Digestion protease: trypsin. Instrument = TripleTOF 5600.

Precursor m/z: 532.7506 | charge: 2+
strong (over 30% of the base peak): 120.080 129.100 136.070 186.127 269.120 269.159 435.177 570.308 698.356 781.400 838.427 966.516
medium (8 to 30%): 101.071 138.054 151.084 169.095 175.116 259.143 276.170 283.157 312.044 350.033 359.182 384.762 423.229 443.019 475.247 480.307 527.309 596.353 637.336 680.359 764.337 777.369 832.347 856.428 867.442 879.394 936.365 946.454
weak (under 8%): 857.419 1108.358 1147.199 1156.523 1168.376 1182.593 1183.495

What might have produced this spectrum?
KGT[Phospho]QFFTR
Est. probability: 99%

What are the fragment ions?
{"immonium Q": 101.071, "immonium F": 120.080, "b2-NH3": 169.095, "y1": 175.116, "b2": 186.127, "y2-NH3": 259.143, "b3-H3PO4": 269.159, "y2": 276.170, "y3": 423.229, "y4": 570.308, "y5-H2O": 680.359, "y5": 698.356, "y6-H3PO4": 781.400, "y7-H3PO4": 838.427}

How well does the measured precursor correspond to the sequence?
That is an error of +1.4 ppm, since the calculated m/z is 532.7499.

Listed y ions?
y1, y2, y3, y4 and y5.